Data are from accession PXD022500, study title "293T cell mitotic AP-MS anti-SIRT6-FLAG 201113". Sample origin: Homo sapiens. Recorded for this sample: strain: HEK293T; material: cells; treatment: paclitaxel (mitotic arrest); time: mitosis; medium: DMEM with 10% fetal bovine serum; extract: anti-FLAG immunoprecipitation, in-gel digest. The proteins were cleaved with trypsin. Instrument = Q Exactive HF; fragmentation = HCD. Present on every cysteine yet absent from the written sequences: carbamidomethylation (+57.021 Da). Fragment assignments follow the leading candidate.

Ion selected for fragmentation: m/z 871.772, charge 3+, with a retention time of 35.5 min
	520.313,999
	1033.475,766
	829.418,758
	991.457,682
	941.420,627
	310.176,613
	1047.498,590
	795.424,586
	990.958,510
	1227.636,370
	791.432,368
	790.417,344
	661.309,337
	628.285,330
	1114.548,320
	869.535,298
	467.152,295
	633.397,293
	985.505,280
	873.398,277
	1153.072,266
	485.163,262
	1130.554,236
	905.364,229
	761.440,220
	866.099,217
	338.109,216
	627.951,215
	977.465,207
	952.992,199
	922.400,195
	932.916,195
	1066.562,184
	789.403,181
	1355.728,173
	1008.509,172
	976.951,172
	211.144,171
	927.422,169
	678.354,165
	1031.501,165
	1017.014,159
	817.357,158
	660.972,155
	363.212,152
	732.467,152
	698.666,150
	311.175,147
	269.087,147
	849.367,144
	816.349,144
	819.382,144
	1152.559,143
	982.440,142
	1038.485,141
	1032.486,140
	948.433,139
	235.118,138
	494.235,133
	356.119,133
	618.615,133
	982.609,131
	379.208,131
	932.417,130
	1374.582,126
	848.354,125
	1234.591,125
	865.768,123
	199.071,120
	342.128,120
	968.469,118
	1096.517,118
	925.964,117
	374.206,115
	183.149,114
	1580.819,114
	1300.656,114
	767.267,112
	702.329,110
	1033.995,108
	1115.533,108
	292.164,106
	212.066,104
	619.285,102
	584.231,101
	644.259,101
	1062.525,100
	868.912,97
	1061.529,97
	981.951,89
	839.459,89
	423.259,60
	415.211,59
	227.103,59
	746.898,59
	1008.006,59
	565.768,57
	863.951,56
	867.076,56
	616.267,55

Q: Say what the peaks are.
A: y(2)-H2O+ (292.164); y(2)+ (310.176); PED internal (342.128); PLY internal (374.206); QLH internal (379.208); y(3)+ (423.259); y(4)+ (520.313); b(10)++ (565.768); a(5)+ (616.267); y(5)+ (633.397); b(5)+ (644.259); y(6)+ (732.467); y(20)+++ (790.417); b(14)++ (816.349); b(7)+ (848.354); precursor-H2O+++ (865.768); precursor-NH3+++ (866.099); y(7)+ (869.535); b(8)+ (905.364); b(16)-H2O++ (932.417); b(16)-NH3++ (932.916); b(16)++ (941.420); b(17)-H2O++ (981.951); b(17)-NH3++ (982.440); y(8)+ (982.609); b(17)++ (990.958); b(17)++ isotope (991.457); b(9)+ (1033.475); b(18)-H2O++ (1038.485); b(18)++ (1047.498); b(20)++ (1152.559); b(12)+ (1374.582); y(13)+ (1580.819)

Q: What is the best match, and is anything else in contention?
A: EDNREFGGKPEDEQLHVLPLYK
Confidence: very strong